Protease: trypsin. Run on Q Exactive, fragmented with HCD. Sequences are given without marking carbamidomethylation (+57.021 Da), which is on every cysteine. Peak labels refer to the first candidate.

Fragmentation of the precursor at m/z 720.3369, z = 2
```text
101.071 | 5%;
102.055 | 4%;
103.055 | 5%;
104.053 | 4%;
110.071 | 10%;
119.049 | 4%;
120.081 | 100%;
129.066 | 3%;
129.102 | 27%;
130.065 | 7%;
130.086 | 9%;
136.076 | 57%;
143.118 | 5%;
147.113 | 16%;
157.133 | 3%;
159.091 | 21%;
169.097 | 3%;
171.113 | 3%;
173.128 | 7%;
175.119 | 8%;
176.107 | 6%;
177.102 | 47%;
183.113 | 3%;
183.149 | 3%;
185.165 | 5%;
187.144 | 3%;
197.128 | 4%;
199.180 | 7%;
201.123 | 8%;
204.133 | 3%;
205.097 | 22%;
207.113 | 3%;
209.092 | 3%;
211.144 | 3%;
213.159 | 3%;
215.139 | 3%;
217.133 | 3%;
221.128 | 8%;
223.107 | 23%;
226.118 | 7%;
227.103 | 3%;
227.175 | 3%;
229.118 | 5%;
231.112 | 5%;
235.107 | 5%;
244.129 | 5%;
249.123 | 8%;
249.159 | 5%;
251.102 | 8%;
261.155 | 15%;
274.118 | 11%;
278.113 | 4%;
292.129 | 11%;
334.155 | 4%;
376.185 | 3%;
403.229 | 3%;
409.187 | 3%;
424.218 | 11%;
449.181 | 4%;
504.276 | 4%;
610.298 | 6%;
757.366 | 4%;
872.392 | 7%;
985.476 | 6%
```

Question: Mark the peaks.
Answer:
mz,ion
120.081,immonium F
129.102,y1-H2O
130.086,y1-NH3
136.076,immonium Y
147.113,y1
159.091,immonium W
177.102,a2
201.123,internal LD-CO
205.097,b2
207.113,internal FS-CO
223.107,internal SY-CO
229.118,internal LD
235.107,internal FS
244.129,y2-NH3
251.102,internal SY
261.155,y2
274.118,b3-H2O
278.113,internal YN
292.129,b3
334.155,internal FW
376.185,internal LDF
424.218,y3
449.181,internal DFW
610.298,y4
757.366,y5
872.392,y6
985.476,y7

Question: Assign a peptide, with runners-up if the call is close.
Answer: GFSYLDFWYNK
P(correct): 0.99
Close rivals: none in contention

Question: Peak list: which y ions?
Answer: y1, y2, y3, y4, y5, y6 and y7.